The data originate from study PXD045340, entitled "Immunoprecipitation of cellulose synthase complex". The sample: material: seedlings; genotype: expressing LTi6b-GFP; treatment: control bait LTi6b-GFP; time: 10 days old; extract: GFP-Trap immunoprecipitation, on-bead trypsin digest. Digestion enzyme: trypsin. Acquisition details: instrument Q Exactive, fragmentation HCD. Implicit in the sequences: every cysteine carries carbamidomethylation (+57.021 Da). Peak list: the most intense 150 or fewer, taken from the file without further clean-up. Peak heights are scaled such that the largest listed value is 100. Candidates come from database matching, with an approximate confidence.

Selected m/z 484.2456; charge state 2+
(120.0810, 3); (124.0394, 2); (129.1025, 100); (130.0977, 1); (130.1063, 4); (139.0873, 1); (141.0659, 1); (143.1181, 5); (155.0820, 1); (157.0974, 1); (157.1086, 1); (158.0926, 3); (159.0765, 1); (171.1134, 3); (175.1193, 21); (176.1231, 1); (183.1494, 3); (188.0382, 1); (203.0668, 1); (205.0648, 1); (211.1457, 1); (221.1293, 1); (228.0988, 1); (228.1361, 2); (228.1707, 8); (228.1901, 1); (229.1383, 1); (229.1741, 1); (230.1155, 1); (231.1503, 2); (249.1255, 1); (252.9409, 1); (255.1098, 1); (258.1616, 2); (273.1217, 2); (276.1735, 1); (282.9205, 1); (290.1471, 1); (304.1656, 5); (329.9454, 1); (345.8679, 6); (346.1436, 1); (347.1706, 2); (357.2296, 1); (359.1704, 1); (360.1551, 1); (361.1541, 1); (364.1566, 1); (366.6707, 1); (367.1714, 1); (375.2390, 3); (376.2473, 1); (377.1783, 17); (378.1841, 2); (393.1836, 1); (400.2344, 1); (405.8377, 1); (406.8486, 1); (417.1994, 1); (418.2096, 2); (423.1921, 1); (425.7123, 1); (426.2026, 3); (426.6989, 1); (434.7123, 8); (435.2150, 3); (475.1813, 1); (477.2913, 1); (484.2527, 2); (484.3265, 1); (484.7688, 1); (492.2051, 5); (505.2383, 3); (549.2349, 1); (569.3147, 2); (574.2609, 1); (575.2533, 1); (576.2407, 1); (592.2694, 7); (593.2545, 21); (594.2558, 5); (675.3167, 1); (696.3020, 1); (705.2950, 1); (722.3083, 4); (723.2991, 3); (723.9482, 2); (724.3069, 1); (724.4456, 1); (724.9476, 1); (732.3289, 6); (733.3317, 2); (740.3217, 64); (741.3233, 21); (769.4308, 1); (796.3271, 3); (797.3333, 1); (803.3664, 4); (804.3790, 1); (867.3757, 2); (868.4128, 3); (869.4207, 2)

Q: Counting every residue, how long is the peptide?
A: Peptide length = 8 residues.

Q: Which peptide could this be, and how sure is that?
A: {"VKFTDSDR": 0.99}

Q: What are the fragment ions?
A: 120.0810 is imm(F), 157.1086 is y1-H2O, 158.0926 is y1-NH3, 175.1193 is y1, 176.1231 is y1 13C, 203.0668 is internal DS, 211.1457 is b2-NH3, 221.1293 is internal FT-CO, 228.1707 is b2, 229.1741 is b2 13C, 249.1255 is internal FT, 273.1217 is y2-NH3, 276.1735 is internal KF, 290.1471 is y2, 357.2296 is b3-H2O, 359.1704 is y3-H2O, 360.1551 is y3-NH3, 375.2390 is b3, 377.1783 is y3, 378.1841 is y3 13C, 426.2026 is y7-NH3(2+), 434.7123 is y7(2+), 435.2150 is y7(2+) 13C, 475.1813 is y4-NH3, 492.2051 is y4, 593.2545 is y5, 594.2558 is y5 13C, 722.3083 is y6-H2O, 723.2991 is y6-NH3, 724.3069 is y6-NH3 13C, 740.3217 is y6, 741.3233 is y6 13C, 868.4128 is y7, 869.4207 is y7 13C

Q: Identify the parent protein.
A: Small ribosomal subunit protein eS28z/eS28y (RPS28A, Q9SR73), residues 28 to 35 (shared; other genes: 5).

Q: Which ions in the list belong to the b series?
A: b2 and b3.